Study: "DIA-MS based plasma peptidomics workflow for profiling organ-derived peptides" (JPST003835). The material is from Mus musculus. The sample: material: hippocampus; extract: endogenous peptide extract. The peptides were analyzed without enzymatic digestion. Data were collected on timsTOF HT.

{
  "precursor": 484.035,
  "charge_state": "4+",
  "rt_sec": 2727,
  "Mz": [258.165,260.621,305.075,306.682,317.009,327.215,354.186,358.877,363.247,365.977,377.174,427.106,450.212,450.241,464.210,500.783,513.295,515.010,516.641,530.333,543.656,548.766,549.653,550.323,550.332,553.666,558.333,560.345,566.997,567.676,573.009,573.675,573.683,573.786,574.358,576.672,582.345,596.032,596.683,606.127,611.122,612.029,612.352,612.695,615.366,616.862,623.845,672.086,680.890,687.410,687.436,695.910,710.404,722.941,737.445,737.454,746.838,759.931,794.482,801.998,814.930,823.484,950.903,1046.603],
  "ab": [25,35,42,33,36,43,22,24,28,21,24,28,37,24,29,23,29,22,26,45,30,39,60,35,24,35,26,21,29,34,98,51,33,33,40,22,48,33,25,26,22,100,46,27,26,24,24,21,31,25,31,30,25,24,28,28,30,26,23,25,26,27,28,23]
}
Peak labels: 574.358 (y6); 687.436 (y7 +L); 612.029 (y16³⁺); 327.215 (b3 +VAR); 612.352 (b5 +VW); 306.682 (b5²⁺); 550.323 (b9²⁺); 623.845 (b10²⁺ +F); 582.345 (b15³⁺); 615.366 (b16³⁺ +V); 794.482 (b7-H2O); 513.295 (int(ARVW))
Leading candidate: VARVWSLMRFLIKGSVA
Confidence: 98%
Modified residues: none
Elemental formula: C90H149N25O20S
Matched intensity: 23%
Bonds covered: 8 of 16
Protein: MICOS complex subunit MIC13 (Micos13, Q8R404)
Position in protein: 2-18
Organism: Mus musculus
Order not fixed by the main ion series: A2-R3, V4-W5, S6-R9, I12-S15